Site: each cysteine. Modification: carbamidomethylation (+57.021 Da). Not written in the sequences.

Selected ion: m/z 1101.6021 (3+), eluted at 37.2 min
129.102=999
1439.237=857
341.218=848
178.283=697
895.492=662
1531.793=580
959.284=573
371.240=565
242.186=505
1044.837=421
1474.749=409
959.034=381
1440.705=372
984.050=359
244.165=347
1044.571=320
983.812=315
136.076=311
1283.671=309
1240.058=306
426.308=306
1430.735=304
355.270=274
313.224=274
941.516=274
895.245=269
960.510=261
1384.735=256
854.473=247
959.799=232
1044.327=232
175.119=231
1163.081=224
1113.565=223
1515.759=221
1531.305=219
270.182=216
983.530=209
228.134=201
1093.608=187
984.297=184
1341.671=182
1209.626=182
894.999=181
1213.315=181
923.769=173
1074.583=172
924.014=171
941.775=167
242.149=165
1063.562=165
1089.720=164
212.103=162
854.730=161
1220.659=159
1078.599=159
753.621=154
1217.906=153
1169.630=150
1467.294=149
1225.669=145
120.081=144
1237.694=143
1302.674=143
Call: IKIAPVDQIVTLMLDHMTNTSNIFHVPVR
Confidence in the match: 90%
Modified residues: none
Bond coverage: 11 of 28
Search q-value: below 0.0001
Source protein: Triokinase/FMN cyclase (Tkfc, Q8VC30)
Residues: 229-257
Ion assignments: [(120.08, "imm(F)"), (175.12, "y1"), (242.19, "b2"), (313.22, "internal KIA"), (341.22, "internal QIV"), (355.27, "b3"), (371.24, "y3"), (426.31, "b4"), (1113.57, "y19 2+"), (1163.08, "y20 2+"), (1169.63, "y10"), (1209.63, "b22-H2O 2+"), (1283.67, "y11"), (1384.74, "y12"), (1430.74, "y25-NH3 2+"), (1439.24, "y25 2+"), (1474.75, "y26 2+"), (1515.76, "y13"), (1531.31, "y27 2+")]

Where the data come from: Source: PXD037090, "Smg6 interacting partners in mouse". Species: Mus musculus. Experimental condition: material: chromatoid body from testis; genotype: control (Smg6 floxed, Ngn3-Cre negative); extract: DDX4 immunoprecipitation (chromatoid body isolation). The protease used was trypsin. How were the spectra acquired? On LTQ Orbitrap Elite, using HCD.